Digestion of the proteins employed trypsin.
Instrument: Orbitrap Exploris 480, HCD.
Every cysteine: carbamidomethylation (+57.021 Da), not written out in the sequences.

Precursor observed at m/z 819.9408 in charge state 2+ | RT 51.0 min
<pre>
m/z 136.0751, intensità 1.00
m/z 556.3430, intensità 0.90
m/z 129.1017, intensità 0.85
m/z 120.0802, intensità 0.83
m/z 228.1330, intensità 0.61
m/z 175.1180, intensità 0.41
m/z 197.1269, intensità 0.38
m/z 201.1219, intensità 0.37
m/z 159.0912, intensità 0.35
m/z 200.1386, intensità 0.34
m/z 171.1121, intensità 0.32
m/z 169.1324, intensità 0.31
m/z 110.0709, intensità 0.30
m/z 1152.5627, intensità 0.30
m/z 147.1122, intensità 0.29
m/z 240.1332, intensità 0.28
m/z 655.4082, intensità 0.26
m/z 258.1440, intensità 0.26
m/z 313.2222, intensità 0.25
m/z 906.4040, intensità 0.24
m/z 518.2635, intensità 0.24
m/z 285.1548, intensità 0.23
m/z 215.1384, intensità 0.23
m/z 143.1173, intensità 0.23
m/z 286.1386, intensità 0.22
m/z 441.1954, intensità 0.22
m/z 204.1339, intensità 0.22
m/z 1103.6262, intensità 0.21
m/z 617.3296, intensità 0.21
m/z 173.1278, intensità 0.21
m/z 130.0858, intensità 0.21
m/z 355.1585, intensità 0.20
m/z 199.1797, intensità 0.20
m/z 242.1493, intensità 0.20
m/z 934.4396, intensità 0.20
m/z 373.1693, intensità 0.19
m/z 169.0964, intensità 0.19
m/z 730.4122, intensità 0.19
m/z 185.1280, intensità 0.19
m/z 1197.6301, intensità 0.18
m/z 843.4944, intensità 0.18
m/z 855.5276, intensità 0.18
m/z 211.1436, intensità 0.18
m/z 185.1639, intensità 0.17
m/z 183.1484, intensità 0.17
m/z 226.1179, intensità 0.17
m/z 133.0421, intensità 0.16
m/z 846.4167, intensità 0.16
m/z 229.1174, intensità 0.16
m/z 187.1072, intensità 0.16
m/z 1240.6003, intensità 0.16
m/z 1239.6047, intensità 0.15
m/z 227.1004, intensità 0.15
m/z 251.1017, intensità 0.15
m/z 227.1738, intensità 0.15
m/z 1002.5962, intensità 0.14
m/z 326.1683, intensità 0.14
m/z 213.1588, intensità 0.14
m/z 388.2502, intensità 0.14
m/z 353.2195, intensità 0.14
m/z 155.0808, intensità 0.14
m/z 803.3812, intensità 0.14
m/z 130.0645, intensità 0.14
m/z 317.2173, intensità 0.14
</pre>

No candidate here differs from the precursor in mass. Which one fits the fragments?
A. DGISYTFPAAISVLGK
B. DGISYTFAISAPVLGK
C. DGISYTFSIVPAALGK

(C)

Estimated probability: 98%
Ion assignments: 147.1122 y1, 204.1339 y2, 317.2173 y3, 388.2502 y4, 556.3430 y6, 655.4082 y7, 855.5276 y9, 1002.5962 y10, 286.1386 b3, 373.1693 b4, 129.1017 y1-H2O, 130.0858 y1-NH3, 187.1072 y2-NH3, 355.1585 b4-H2O, 258.1440 a3, 240.1332 PAA internal, 242.1493 ALG internal, 353.2195 PAAL internal, 120.0802 imm F, 136.0751 imm Y